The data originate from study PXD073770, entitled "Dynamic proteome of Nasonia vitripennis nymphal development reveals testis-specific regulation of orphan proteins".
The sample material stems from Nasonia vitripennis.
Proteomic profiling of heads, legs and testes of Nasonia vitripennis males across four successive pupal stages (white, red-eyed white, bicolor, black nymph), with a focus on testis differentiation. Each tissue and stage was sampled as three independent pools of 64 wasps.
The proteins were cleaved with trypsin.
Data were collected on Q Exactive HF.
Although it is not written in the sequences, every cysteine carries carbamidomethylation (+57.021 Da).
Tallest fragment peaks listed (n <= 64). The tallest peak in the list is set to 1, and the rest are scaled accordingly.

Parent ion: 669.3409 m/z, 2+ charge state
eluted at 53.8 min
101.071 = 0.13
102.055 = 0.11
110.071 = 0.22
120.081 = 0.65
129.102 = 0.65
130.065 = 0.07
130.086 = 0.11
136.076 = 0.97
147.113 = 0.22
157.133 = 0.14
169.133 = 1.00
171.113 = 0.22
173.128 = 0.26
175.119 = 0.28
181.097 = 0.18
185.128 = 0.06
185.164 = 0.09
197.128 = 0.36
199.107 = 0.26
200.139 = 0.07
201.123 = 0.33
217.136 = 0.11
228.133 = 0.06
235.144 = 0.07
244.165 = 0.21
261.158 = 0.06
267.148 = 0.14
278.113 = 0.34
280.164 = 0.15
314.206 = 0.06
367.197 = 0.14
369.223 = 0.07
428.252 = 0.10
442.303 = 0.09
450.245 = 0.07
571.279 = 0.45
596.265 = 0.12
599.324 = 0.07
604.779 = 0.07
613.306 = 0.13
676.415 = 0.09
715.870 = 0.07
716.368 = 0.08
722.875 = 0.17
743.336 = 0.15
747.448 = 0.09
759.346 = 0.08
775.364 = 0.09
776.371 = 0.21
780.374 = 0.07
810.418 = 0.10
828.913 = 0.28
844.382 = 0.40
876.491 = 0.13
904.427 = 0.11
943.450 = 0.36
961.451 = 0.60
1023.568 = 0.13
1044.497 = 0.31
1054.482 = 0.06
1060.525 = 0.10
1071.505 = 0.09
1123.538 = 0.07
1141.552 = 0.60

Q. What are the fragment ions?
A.
147.113 y1
367.197 y3
596.265 y5
743.336 y6
844.382 y7
943.450 y8
1044.497 y9
1141.552 y10
571.279 y10(2+)
197.128 b2
129.102 y1-H2O
130.086 y1-NH3
1123.538 y10-H2O
169.133 a2
171.113 int(PT-CO)
173.128 int(TV-CO)
181.097 int(PT-H2O)
199.107 int(PT)
201.123 int(TV)
120.081 imm F
136.076 imm Y

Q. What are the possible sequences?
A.
1) PVPTVTFNDGYK, 0.99
Looks chimeric with: GGYVGQYYFQR/2 at m/z 669.32, with y1 175.119, b3 278.113, y3 450.245, y4 613.306, y5 776.371, y6 904.427, y7 961.451, y8 1060.525